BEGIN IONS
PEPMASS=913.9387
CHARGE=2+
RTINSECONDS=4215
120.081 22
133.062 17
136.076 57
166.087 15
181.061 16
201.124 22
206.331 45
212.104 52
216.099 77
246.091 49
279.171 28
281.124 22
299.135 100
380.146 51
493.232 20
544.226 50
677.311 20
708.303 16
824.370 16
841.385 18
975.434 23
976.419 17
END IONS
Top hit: MNPNSPSITYDISQLF
Estimated probability: 0.90
PTMs: none | Elemental formula: C81H123N19O27S | Calculated monoisotopic mass: 1825.8557 Da | Mass error: +3.9 ppm | Cleavages seen: 4 of 15 | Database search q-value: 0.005 | Species: Homo sapiens | Measured neutral mass: 1825.863 Da | Cleavage: one end was not made by the enzyme | Order not fixed by the main ion series: M1-N2, P3-I8, T9-Q14
Peak annotations: 120.081 [imm F], 136.076 [imm Y], 166.087 [y1], 246.091 [b2], 279.171 [y2], 281.124 [int(PNS-H2O)], 299.135 [int(PNS)], 380.146 [int(TYD)], 493.232 [int(ITYD)], 677.311 [int(PSITYD)], 824.370 [b8-NH3], 841.385 [b8]

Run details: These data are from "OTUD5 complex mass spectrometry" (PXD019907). The sample was prepared from Homo sapiens. Affinity purification of Flag-tagged OTUD5 from nuclear extracts of a stable Hep3B cell line to identify interacting proteins, in particular E3 ubiquitin ligases. Conditions of this sample: strain: Hep3B; material: nuclear extract; genotype: stable Flag-OTUD5 overexpression; treatment: bait: Flag-OTUD5; medium: DMEM with 10% FBS; extract: anti-Flag M2 immunoprecipitation. Proteins were digested with trypsin. MS instrument: Q Exactive HF | fragmentation: HCD.